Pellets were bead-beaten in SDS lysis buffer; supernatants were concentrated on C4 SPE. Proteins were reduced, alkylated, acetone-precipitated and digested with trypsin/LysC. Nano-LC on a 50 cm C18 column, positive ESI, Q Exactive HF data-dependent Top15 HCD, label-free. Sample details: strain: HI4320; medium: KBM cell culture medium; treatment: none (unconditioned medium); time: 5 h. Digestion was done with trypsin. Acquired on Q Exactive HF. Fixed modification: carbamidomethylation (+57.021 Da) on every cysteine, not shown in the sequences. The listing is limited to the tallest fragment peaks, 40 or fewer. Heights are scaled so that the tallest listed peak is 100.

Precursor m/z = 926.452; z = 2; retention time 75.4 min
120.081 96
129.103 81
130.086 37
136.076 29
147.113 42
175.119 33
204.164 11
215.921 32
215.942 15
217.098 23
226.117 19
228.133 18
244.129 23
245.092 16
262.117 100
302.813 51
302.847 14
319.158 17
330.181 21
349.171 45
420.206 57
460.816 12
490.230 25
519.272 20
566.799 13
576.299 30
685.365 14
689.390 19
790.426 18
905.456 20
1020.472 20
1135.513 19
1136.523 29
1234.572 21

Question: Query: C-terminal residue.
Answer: The residue is lysine (K).

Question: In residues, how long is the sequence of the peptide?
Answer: 17 residues.

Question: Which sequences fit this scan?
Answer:
#1 FNLDKVDN(+0.98)DTLGVASDK	99%

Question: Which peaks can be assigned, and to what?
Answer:
- 120.081: Imm-F
- 129.103: y1-H2O
- 130.086: y1-NH3
- 147.113: y1
- 228.133: internal NL
- 244.129: y2-H2O
- 245.092: b2-NH3
- 262.117: b2
- 349.171: y3
- 420.206: y4
- 490.230: b4
- 519.272: y5
- 576.299: y6
- 689.390: y7
- 790.426: y8
- 905.456: y9
- 1020.472: y10
- 1135.513: y11
- 1234.572: y12

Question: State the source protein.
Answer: Flagellin 1 (fliC1, P42272, Proteus mirabilis), residues 159 to 175 (not unique: other genes encoding it, 1).

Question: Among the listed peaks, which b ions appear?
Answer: b2 and b4.